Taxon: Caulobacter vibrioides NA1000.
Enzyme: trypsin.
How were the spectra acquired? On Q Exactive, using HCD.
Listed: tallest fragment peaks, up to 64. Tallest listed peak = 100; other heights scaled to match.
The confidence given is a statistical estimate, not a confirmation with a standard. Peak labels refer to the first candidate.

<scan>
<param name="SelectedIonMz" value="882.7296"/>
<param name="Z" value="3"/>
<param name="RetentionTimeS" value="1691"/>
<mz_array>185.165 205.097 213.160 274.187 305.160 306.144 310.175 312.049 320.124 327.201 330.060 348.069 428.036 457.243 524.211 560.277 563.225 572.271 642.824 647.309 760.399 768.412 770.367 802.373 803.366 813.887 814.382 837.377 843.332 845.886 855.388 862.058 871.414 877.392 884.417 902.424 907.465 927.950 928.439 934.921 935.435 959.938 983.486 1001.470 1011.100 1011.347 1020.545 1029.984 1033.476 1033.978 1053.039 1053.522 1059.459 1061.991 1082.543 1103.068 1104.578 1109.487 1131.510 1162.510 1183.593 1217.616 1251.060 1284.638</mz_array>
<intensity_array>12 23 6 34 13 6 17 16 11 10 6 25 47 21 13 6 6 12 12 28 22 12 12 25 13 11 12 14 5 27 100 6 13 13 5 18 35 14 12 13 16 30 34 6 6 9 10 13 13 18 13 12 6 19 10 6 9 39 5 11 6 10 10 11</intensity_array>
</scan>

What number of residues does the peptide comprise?
The peptide is 23 residues long.

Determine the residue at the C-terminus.
K = lysine.

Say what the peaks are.
205.10 is b2; 306.14 is b3; 310.18 is y2; 320.12 is internal TW(+31.99); 457.24 is y3; 524.21 is b4; 563.23 is b5-H2O; 572.27 is y4; 642.82 is y11(2+); 770.37 is y14-CH4SO(2+); 802.37 is y14(2+); 813.89 is y15-CH4SO(2+); 814.38 is y15-CH4SO(2+)+i; 837.38 is y7-H2O; 843.33 is b7; 845.89 is y15(2+); 855.39 is y7; 902.42 is y16(2+); 959.94 is y17(2+); 983.49 is y8; 1001.47 is y18-CH4SO(2+); 1029.98 is y19-CH4SO(2+); 1033.48 is y18(2+); 1033.98 is y18(2+)+i; 1061.99 is y19(2+); 1082.54 is y9; 1162.51 is y20-NH3(2+); 1183.59 is y10; 1284.64 is y11

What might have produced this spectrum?
FGTW(+31.99)GFDLSGM(+15.99)DTTVKPGEDFYK
Probability correct: 0.85
Alternatives: n/a